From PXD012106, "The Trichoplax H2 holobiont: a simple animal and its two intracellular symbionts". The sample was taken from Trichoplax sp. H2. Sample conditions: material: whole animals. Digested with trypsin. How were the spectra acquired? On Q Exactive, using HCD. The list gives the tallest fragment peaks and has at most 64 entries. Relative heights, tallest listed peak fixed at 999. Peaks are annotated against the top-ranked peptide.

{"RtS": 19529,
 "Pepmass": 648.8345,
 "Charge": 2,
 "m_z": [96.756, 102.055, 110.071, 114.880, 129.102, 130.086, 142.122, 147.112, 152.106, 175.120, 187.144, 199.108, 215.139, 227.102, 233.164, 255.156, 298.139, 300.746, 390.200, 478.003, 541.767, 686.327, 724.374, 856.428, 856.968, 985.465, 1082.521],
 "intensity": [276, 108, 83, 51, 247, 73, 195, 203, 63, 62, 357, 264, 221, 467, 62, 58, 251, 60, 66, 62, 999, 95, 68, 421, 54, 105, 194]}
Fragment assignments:
y(1) +K 147.112
y(5) 686.327
y(7) +AV 856.428
y(8) +E 985.465
y(9) +P 1082.521
y(9)++ 541.767
b(2) +LT 215.139
y(1)-H2O 129.102
y(1)-NH3 130.086
a(2) 187.144
TP internal 199.108
PE internal 227.102
PEA internal 298.139
immonium E 102.055
immonium H 110.071
Best hit: LTPEAVEIC[Carbamidomethyl]HK (0.99)
Mass error: +0.1 ppm; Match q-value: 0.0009; Order not shown by the fragments: L1-T2, A5-V6, E7-H10